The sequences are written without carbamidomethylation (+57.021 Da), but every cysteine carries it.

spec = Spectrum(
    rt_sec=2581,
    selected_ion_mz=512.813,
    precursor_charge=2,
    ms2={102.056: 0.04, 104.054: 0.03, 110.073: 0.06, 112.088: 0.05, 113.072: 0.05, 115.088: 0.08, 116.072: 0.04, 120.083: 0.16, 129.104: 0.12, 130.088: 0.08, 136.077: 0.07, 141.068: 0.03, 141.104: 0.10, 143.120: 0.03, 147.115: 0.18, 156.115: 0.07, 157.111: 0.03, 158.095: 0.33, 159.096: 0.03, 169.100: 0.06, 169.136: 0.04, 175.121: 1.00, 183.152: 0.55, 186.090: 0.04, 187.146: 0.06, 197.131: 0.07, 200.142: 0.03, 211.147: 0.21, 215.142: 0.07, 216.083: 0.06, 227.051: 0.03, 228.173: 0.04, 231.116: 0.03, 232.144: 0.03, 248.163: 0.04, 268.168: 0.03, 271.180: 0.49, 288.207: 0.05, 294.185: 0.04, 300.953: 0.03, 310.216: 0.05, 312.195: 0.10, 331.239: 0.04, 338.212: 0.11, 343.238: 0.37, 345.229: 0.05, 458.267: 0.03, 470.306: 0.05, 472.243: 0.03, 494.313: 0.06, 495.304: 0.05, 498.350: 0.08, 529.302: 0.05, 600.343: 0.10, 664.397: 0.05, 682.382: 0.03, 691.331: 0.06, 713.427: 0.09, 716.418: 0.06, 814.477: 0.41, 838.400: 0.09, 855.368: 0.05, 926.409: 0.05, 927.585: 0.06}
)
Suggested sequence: PITLAADPVK 99%
PTMs: none
Formula: C47H81N11O14
Theoretical neutral mass: 1023.5964 Da
Backbone bonds with an ion: 7 of 9
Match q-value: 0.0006
Precursor neutral mass: 1023.611 Da
Order taken from the database: P1-I2, P8-V9
Labelled peaks: 147.115 (y1) | 343.238 (y3) | 458.267 (y4) | 529.302 (y5) | 600.343 (y6) | 713.427 (y7) | 814.477 (y8) | 211.147 (b2) | 312.195 (b3) | 682.382 (b7) | 129.104 (y1-H2O) | 130.088 (y1-NH3) | 228.173 (y2-H2O) | 294.185 (b3-H2O) | 183.152 (a2)

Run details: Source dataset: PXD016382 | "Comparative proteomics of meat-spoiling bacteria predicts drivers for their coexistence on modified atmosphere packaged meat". Experimental condition: material: bacterial cells; medium: meat simulation medium; time: exponential growth phase. Enzymatic digestion was performed using trypsin. How were the spectra acquired? On Q Exactive HF-X, using HCD.